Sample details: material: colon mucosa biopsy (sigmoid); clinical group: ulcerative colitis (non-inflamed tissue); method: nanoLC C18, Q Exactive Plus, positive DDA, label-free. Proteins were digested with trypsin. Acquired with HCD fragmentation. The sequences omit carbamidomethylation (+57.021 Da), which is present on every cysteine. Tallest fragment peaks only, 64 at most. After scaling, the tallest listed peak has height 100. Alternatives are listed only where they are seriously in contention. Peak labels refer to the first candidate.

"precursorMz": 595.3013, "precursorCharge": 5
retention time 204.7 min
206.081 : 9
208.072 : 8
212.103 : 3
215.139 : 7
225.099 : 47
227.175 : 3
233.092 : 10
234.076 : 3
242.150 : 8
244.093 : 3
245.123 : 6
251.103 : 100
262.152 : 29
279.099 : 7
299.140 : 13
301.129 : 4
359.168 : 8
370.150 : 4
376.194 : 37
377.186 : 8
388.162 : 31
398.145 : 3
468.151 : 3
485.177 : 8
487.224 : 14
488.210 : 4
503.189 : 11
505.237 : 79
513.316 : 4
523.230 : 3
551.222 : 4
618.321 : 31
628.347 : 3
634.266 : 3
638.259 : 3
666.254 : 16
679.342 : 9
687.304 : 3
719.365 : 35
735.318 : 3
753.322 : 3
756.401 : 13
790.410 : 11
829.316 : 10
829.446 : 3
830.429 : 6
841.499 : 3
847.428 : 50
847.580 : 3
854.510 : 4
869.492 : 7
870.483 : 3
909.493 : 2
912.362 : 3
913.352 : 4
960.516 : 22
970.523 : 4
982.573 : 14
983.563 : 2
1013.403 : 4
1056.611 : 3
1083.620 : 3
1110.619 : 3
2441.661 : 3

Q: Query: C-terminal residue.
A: Arginine (R)

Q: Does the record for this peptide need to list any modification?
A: No reportable modification.

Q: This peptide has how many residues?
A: 25 amino acid residues.

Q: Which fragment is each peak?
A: 262.152: y2 +SR, 376.194: y3 +N, 505.237: y4 +E, 618.321: y5 +I, 719.365: y6 +T, 790.410: y7 +A, 847.428: y8 +G, 960.516: y9 +L, 279.099: b2 +DY, 503.189: b4 +SH, 666.254: b5 +Y, 829.316: b6 +Y, 245.123: y2-NH3, 359.168: y3-NH3, 487.224: y4-H2O, 488.210: y4-NH3, 485.177: b4-H2O, 912.362: b7-H2O, 1013.403: b8-H2O, 251.103: a2, 638.259: a5, 215.139: internal TI, 225.099: internal SH, 227.175: internal IL, 242.150: internal IQ, 244.093: internal QD, 301.129: internal HY, 370.150: internal YSH-H2O, 388.162: internal YSH, 513.316: internal LRDK, 551.222: internal YSHY

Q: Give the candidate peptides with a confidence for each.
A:
1. DYSHYYTTIQDLRDKILGATIENSR, probability 99%

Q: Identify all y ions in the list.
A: y2, y3, y4, y5, y6, y7, y8 and y9.

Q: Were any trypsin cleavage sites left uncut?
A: No cut occurred after R13 and K15, so the count is 2.

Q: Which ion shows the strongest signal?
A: Peak at m/z 251.103, assigned a2: the first 2 residues (DY), charge 1+, minus CO.